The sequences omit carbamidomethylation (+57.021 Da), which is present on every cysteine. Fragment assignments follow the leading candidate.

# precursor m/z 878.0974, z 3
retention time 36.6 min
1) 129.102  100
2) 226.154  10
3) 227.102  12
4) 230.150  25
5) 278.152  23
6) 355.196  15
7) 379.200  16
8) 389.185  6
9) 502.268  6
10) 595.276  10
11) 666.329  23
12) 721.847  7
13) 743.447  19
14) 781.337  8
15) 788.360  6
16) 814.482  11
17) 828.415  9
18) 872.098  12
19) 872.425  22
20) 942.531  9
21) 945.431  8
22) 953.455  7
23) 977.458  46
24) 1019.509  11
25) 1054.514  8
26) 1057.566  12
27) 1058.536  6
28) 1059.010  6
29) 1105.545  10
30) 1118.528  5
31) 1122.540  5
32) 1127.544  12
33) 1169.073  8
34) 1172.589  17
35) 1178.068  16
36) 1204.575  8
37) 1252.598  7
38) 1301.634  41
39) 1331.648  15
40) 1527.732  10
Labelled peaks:
  226.15 b2
  227.10 EP internal
  230.15 TK internal
  278.15 y2
  355.20 PEK internal
  379.20 y3
  502.27 PYQL internal
  595.28 y5
  666.33 y12++
  721.85 y13-H2O++
  743.45 b6
  781.34 y7
  788.36 y14++
  814.48 b7
  828.42 b14++
  872.10 parent-H2O+++
  872.43 parent-NH3+++
  942.53 b8
  945.43 y17++
  977.46 y9
  1019.51 b18++
  1054.51 b19-NH3++
  1057.57 b9
  1105.55 y10
  1118.53 b20-H2O++
  1122.54 y20++
  1127.54 b20++
  1169.07 b21-H2O++
  1172.59 b10
  1178.07 b21++
  1252.60 y22++
  1301.63 b11
  1331.65 y12
  1527.73 b13
Candidate: KPYQLIAQDN(+0.98)EPEKPVADSETKM
Confidence in the match: firm, 99%
PTMs: deamidation on N10 | Elemental formula: C114H182N28O41S | Share of listed intensity explained: 78% | Species: Mus musculus | Measured neutral mass: 2631.270 Da

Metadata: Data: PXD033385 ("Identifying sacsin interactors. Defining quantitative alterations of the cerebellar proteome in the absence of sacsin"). The study covers Homo sapiens and Mus musculus. The sample: strain: C57BL/6; material: cerebellum; genotype: wild type; extract: whole tissue lysate (8 M urea); method: Orbitrap Exploris 480. Cleavage enzyme: trypsin. Fragmentation was carried out by HCD.